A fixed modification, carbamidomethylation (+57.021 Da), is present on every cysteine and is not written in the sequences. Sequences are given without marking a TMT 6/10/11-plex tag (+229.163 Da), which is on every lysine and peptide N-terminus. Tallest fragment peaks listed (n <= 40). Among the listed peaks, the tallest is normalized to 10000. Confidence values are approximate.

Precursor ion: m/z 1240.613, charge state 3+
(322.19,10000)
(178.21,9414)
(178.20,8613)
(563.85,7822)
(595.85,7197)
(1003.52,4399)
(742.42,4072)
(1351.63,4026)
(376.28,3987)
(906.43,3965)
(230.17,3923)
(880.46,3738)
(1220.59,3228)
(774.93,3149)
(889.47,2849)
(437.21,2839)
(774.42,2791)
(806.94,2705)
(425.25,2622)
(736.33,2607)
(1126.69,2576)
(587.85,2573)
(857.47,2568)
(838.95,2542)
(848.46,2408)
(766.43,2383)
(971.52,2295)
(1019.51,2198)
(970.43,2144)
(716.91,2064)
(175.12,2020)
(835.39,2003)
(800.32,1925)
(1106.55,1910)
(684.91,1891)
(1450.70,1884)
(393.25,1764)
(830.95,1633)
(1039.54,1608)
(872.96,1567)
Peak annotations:
175.12: y1
322.19: y2
437.21: y3
800.32: y6
970.43: y8
425.25: b3++
595.85: b6++
716.91: b8++
774.42: b9++
838.95: b10++
889.47: b11++
1003.52: b13++
736.33: y6-CH4SO
835.39: y7-CH4SO
906.43: y8-CH4SO
1019.51: y9-CH4SO
1106.55: y10-CH4SO
1220.59: y11-CH4SO
1351.63: y12-CH4SO
1450.70: y13-CH4SO
1126.69: b6-CH4SO
880.46: b11-H2O++
230.17: whole tag
774.93: b9++ M+1
Proposed peptides: {"KM(ox)DLIDLEDETIDAEVMNSLAVTM(ox)DDFR": "90%"}
Mods: oxidation on M2 and oxidation on M24
Share of listed intensity explained: 58%
Backbone bonds with an ion: 12 of 27
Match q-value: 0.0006
Protein's organism: Mus musculus
Precursor neutral mass: 3718.817 Da

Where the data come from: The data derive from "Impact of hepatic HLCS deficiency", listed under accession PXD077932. The sample comes from Mus musculus. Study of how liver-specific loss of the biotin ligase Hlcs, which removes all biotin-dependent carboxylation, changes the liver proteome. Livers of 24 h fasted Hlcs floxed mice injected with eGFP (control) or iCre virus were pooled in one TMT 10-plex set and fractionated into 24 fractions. Conditions of this sample: run type: fraction series; material: liver; genotype: Hlcs floxed; time: 24 h fasted; tmt mix: eGFP-injected control and iCre-injected Hlcs liver knockout; fraction: 13. Protein cleavage by trypsin. The mass spectrometer used was Orbitrap Fusion Lumos, with HCD as the fragmentation method.